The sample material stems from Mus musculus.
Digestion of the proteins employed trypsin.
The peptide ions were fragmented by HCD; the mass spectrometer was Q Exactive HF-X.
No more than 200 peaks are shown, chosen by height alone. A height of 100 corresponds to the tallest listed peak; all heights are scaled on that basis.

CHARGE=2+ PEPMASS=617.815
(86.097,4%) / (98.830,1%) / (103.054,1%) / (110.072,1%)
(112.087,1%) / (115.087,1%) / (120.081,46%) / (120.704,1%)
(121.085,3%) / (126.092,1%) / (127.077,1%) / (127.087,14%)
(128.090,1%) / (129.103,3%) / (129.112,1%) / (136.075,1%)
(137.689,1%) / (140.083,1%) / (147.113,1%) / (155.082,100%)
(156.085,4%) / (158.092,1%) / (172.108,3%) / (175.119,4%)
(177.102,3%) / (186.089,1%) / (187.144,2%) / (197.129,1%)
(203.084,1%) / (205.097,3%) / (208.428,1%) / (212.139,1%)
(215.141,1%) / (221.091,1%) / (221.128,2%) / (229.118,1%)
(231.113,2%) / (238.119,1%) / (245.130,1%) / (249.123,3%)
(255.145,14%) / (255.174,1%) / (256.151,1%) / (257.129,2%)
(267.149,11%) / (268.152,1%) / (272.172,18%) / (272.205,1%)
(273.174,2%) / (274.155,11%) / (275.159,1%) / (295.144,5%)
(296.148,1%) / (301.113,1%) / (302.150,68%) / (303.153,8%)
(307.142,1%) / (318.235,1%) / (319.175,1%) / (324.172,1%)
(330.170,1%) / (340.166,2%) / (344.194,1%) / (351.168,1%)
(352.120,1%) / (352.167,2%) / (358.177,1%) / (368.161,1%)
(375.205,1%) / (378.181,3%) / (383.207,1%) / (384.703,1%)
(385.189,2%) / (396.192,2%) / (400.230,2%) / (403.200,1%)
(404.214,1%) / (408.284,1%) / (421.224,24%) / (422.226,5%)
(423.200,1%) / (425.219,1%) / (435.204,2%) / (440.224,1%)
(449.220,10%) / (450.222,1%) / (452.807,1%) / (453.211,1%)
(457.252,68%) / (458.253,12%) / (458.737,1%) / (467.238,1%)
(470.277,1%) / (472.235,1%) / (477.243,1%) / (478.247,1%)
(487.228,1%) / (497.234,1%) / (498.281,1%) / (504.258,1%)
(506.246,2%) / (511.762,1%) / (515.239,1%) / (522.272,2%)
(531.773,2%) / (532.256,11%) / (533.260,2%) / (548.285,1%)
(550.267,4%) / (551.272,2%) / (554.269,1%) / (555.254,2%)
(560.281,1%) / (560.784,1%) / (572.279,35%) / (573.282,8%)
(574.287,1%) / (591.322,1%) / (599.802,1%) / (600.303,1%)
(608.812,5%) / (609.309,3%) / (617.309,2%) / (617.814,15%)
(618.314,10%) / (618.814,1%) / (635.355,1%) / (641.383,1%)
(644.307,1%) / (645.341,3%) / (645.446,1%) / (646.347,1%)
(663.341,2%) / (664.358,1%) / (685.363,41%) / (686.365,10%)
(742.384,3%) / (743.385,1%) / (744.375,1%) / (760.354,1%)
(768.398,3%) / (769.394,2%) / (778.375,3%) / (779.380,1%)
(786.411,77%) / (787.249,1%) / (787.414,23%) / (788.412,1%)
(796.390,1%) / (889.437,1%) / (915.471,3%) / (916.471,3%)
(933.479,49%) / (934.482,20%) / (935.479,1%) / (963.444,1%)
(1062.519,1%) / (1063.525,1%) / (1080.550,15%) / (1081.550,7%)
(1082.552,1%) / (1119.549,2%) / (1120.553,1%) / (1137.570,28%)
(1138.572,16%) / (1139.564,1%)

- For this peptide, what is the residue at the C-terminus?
  Arginine, R.

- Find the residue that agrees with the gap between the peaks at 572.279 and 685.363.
  Measured gap 113.084 versus residue mass 113.084: a match to leucine or isoleucine (L/I).

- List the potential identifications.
  PGFFTLDGQPR
Chance of being right: 99%
Lower-ranked matches: none close

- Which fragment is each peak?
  [(86.097, "immonium L/I"), (112.087, "immonium R-NH3"), (120.081, "immonium F"), (121.085, "immonium F iso1"), (127.087, "a(2)"), (128.090, "a(2) iso1"), (129.112, "immonium R"), (155.082, "b(2)"), (156.085, "b(2) iso1"), (158.092, "y(1)-NH3"), (175.119, "y(1)"), (177.102, "int. GF-CO"), (186.089, "int. GQ"), (187.144, "int. TL-CO"), (197.129, "int. TL-H2O"), (205.097, "int. GF"), (215.141, "int. TL"), (221.128, "int. FT-CO"), (229.118, "int. LD"), (231.113, "int. FT-H2O"), (249.123, "int. FT"), (255.145, "y(2)-NH3"), (256.151, "y(2)-NH3 iso1"), (267.149, "int. FF-CO"), (268.152, "int. FF-CO iso1"), (272.172, "y(2)"), (273.174, "y(2) iso1"), (274.155, "a(3)"), (275.159, "a(3) iso1"), (295.144, "int. FF"), (296.148, "int. FF iso1"), (301.113, "int. DGQ"), (302.150, "b(3)"), (303.153, "b(3) iso1"), (352.167, "int. GFF"), (378.181, "int. FFT-H2O"), (383.207, "y(3)-NH3"), (384.703, "y(7)-H2O(2+)"), (396.192, "int. FFT"), (400.230, "y(3)"), (421.224, "a(4)"), (422.226, "a(4) iso1"), (440.224, "y(4)-NH3"), (449.220, "b(4)"), (450.222, "b(4) iso1"), (453.211, "int. GFFT"), (457.252, "y(4)"), (458.253, "y(4) iso1"), (467.238, "y(8)(2+)"), (522.272, "a(5)"), (531.773, "y(9)-H2O(2+)"), (532.256, "b(5)-H2O"), (533.260, "b(5)-H2O iso1"), (550.267, "b(5)"), (551.272, "b(5) iso1"), (554.269, "y(5)-H2O"), (555.254, "y(5)-NH3"), (560.281, "y(10)-H2O(2+)"), (560.784, "y(10)-H2O(2+) iso1"), (572.279, "y(5)"), (573.282, "y(5) iso1"), (574.287, "y(5) iso2"), (608.812, "prec-H2O(2+)"), (609.309, "prec-H2O(2+) iso1"), (617.814, "prec(2+)"), (618.314, "prec(2+) iso1"), (618.814, "prec(2+) iso2"), (645.341, "b(6)-H2O"), (646.347, "b(6)-H2O iso1"), (685.363, "y(6)"), (686.365, "y(6) iso1"), (768.398, "y(7)-H2O"), (778.375, "b(7)"), (779.380, "b(7) iso1"), (786.411, "y(7)"), (787.414, "y(7) iso1"), (788.412, "y(7) iso2"), (915.471, "y(8)-H2O"), (916.471, "y(8)-H2O iso1"), (933.479, "y(8)"), (934.482, "y(8) iso1"), (935.479, "y(8) iso2"), (1080.550, "y(9)"), (1081.550, "y(9) iso1"), (1082.552, "y(9) iso2"), (1119.549, "y(10)-H2O"), (1120.553, "y(10)-H2O iso1"), (1137.570, "y(10)"), (1138.572, "y(10) iso1")]

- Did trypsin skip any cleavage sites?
  None present.

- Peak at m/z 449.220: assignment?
  The ion at m/z 449.220 is b(4), corresponding to the first 4 residues (PGFF), charge 1+.

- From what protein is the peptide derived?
  2-oxoglutarate dehydrogenase complex component E1 (Ogdh, Q60597), residues 590 to 600.

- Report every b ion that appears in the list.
  b2, b3, b4, b5 and b7.